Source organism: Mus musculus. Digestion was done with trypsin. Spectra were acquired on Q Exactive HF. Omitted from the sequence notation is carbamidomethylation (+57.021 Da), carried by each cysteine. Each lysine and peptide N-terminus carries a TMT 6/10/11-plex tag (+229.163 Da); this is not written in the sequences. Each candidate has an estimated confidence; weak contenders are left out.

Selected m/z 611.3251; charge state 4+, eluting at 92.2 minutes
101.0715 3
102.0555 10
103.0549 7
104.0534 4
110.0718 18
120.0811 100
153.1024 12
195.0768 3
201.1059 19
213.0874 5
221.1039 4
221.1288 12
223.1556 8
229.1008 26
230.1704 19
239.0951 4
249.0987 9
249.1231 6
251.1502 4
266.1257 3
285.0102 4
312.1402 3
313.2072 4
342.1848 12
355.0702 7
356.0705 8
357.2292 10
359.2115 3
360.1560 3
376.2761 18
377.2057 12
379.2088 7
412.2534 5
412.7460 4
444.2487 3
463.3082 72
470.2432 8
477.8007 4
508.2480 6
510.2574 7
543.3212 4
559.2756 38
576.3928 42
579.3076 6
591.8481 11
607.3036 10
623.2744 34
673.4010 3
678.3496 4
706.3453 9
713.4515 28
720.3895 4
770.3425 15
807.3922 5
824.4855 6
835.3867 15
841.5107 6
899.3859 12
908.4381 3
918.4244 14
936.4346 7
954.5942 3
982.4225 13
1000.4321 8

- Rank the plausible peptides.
  1) M[Oxidation]MDFETFLPMLQHISK (fairly confident)
2) MM[Oxidation]DFETFLPMLQHISK (doubtful)
The fragments leave the site open.

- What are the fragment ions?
  immonium F = 120.0811 | y2 = 463.3082 | y3 = 576.3928 | b3-64 = 559.2756 | b3 = 623.2744 | y4 = 713.4515 | PM internal = 229.1008 | tag ion = 230.1704 | PM-28 internal = 201.1059 | immonium H = 110.0718 | y1 = 376.2761 | b4 = 770.3425 | b5-64 = 835.3867 | b6-18 = 982.4225 | TF-28 internal = 221.1288 | LPM internal = 342.1848 | b1 = 377.2057 | b5 = 899.3859 | y8^2 = 591.8481 | PMLQH internal = 607.3036 | y4^2 = 357.2292 | immonium E = 102.0555 | b4-64 = 706.3453 | b6 = 1000.4321 | PMLQ internal = 470.2432 | y2-18^2 = 223.1556 | LQH internal = 379.2088 | b6-64 = 936.4346 | TF internal = 249.1231 | y5 = 841.5107 | y5-17 = 824.4855 | b2 = 508.2480 | y5-18^2 = 412.2534 | HI internal = 251.1502 | immonium M = 104.0534 | y5-17^2 = 412.7460 | y6^2 = 477.8007 | y7^2 = 543.3212 | PMLQHI internal = 720.3895 | immonium Q = 101.0715 | QH internal = 266.1257 | b2-64 = 444.2487 | y6 = 954.5942

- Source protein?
  Myosin light chain 3 (Myl3, P09542), residues 117 to 132.

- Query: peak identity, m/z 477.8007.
  The identity of the m/z 477.8007 peak is y6^2: the last 6 residues (LQHISK), charge 2+.

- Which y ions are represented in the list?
  y1, y2, y3, y4, y5, y6, y7 and y8.